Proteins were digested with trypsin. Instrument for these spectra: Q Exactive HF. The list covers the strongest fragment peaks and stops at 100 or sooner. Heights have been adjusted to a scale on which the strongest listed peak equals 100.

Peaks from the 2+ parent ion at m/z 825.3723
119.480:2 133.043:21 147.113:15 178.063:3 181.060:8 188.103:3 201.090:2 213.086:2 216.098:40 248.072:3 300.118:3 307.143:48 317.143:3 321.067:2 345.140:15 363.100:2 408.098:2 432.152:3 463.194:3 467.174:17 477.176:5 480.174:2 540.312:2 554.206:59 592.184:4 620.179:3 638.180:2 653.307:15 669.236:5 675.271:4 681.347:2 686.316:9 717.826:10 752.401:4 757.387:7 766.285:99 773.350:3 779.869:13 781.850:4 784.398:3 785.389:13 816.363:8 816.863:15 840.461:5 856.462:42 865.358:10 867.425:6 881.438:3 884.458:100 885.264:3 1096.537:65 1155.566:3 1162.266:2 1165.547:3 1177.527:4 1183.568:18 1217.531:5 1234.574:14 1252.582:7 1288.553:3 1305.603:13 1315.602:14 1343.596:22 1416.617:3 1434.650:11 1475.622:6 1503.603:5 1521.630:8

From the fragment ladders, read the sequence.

The precursor m/z of 825.3723 at charge 2+ translates to a neutral mass of 1648.730 Da.

y series, read from the C-terminus, beginning at water plus a proton (19.018):
y1 147.113: +128.095 = K
y2 307.143: +160.030 = C(+57.02)
y3 467.174: +160.031 = C(+57.02)
y4 554.206: +87.032 = S
y5 669.236: +115.030 = D
y6 766.285: +97.049 = P
y7 865.358: +99.073 = V
y ion 1234.574: +369.216 = a stretch that the mass alone does not identify
y ion 1305.603: +71.029 = A
y ion 1434.650: +129.047 = E
Spacing between the final y ion and MH+: 215.09 = a gap, perhaps N + T, or Q + S

From the N-terminus, the b series, with one proton (1.007) as its origin:
b2 216.098: +215.091 = a gap, perhaps N + T, or Q + S
b3 345.140: +129.042 = E
b ion 686.316: +341.176 = a stretch that the mass alone does not identify
b ion 785.389: +99.073 = V
b ion 884.458: +99.069 = V
b ion 1096.537: +212.079 = a gap, perhaps D + P
b ion 1183.568: +87.031 = S
b ion 1343.596: +160.028 = C(+57.02)
How far from the last b ion to MH+ minus water? 288.13 = a gap, perhaps C(+57.02) + K

The complement of y 1234.574 lies 270.15 from b 686.316: a gap, perhaps N + R

These steps get as far as [215.091]EA[270.15]VVPDSC(+57.02)C(+57.02)K, leaving the gaps open.

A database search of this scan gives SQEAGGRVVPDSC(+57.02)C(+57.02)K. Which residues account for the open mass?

Gap 215.091 -> SQ (215.091)
Gap 270.15 -> GGR (270.144)
Its calculated mass is 1648.730 Da, and the precursor gives 1648.730.

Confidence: very high, 99%
Ion assignments: 133.043 = immonium C(cam) | 147.113 = y1 | 188.103 = a2 | 213.086 = int. PD | 216.098 = b2 | 300.118 = int. PDS | 307.143 = y2 | 317.143 = a3 | 321.067 = int. C(+57.02)C(+57.02) | 345.140 = b3 | 408.098 = int. SC(+57.02)C(+57.02) | 467.174 = y3 | 554.206 = y4 | 620.179 = int. PDSC(+57.02)C(+57.02) | 653.307 = y12^2 | 669.236 = y5 | 686.316 = b7 | 717.826 = y13^2 | 766.285 = y6 | 781.850 = y14^2 | 785.389 = b8 | 816.363 = precursor-H2O^2 | 816.863 = precursor-NH3^2 | 856.462 = a9 | 865.358 = y7 | 867.425 = b9-NH3 | 884.458 = b9 | 1096.537 = b11 | 1183.568 = b12 | 1217.531 = y11-NH3 | 1234.574 = y11 | 1305.603 = y12 | 1315.602 = a13 | 1343.596 = b13 | 1434.650 = y13